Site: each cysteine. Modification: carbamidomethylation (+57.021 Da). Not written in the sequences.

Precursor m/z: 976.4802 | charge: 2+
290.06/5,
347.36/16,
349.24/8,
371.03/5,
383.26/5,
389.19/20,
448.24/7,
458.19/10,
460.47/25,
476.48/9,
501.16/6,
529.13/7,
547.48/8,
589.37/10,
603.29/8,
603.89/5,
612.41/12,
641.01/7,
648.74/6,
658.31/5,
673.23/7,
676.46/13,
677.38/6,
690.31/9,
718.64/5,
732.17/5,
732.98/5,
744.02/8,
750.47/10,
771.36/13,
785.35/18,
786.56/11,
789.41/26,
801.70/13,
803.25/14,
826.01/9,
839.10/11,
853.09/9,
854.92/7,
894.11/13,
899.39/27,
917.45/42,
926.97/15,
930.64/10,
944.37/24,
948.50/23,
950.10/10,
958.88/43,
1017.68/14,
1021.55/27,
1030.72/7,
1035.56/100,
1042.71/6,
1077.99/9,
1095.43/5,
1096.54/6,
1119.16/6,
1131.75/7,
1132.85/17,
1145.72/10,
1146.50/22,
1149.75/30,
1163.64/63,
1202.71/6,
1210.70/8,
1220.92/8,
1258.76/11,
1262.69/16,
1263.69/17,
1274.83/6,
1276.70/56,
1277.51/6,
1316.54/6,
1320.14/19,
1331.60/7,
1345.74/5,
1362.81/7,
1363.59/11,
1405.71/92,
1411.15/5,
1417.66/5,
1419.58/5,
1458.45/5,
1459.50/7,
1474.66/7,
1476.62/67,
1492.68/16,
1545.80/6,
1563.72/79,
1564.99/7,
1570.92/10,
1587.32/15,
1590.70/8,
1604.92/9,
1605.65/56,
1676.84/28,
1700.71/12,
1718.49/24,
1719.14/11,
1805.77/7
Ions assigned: y3 +LSK = 347.36, y5 +EI = 589.37, y8 +DTE(+14.02) = 948.50, y9 +S = 1035.56, y10 +Q = 1163.64, y11 +L = 1276.70, y12 +E = 1405.71, y13 +A = 1476.62, y14 +S = 1563.72, y15 +L = 1676.84, y15^2+ = 839.10, b3 +M(+15.99)QL = 389.19, b7 = 789.41, b8 +Q = 917.45, b12 = 1363.59, b13 +E = 1492.68, b14 +I = 1605.65, b16 +LS = 1805.77, y10-NH3 = 1146.50, y14-H2O = 1545.80, y16-H2O^2+ = 894.11, b3-H2O = 371.03, b4-H2O = 458.19, b5-H2O = 529.13, b6-H2O = 658.31, b7-H2O = 771.36, b8-H2O = 899.39, b12-H2O = 1345.74, b13-H2O = 1474.66, a4 = 448.24, y11 M+1 = 1277.51
Likeliest peptide: M(+15.99)QLSAELQSDTE(+14.02)EILSK (confidence 0.65) / M(+15.99)QLSAELQSDTEE(+14.02)ILSK (confidence 0.15) / M(+15.99)QLSAELQSD(+14.02)TEEILSK (confidence 0.05)
Source protein: U5 small nuclear ribonucleoprotein 200 kDa helicase (SNRNP200, O75643)
Residues: 1902-1918
Organism: Homo sapiens
Precursor neutral mass: 1950.946 Da

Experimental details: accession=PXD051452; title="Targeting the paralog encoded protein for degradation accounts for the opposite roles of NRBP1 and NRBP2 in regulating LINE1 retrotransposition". This sample is of Homo sapiens origin. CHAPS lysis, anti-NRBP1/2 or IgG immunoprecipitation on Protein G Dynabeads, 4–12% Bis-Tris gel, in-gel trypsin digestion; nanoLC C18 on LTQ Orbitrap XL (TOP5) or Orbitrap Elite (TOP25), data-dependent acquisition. Sample details: strain: MCF-7; material: cells; extract: immunoprecipitate, in-gel trypsin digest. The peptides come from proteins digested with trypsin. Low-resolution MS/MS; allow 0.5 m/z on fragment masses.